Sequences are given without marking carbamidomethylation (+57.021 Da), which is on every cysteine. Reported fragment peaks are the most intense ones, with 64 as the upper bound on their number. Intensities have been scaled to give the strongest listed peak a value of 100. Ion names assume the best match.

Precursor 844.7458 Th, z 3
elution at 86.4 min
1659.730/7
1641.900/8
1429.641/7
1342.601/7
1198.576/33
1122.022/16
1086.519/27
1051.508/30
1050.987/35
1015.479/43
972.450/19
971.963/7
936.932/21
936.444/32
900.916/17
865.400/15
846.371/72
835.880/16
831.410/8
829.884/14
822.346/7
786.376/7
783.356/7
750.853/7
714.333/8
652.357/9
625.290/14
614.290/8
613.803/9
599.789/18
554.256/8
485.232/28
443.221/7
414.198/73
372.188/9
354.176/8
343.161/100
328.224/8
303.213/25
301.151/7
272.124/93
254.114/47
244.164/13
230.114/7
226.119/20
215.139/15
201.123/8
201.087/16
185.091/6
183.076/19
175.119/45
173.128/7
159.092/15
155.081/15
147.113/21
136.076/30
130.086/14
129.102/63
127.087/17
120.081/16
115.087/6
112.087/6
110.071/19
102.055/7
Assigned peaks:
* 147.113 = y1
* 303.213 = y2
* 201.087 = b2
* 129.102 = y1-H2O
* 130.086 = y1-NH3
* 183.076 = b2-H2O
* 102.055 = a1
* 112.087 = imm R-NH3
Possible identities: {"[+42.0106]-SACAASAAASAAAASASAAANNRGRRK": 0.60}
Measured neutral mass: 2531.216 Da

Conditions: The sample was taken from Homo sapiens. Conditions of this sample: strain: primary erythroid progenitor (CFU-E) cells; material: whole cell lysate; clinical group: healthy donor; treatment: unstimulated, growth factor deprived; method: label-free LC-MS/MS, Q Exactive. Precursor fragmentation: HCD.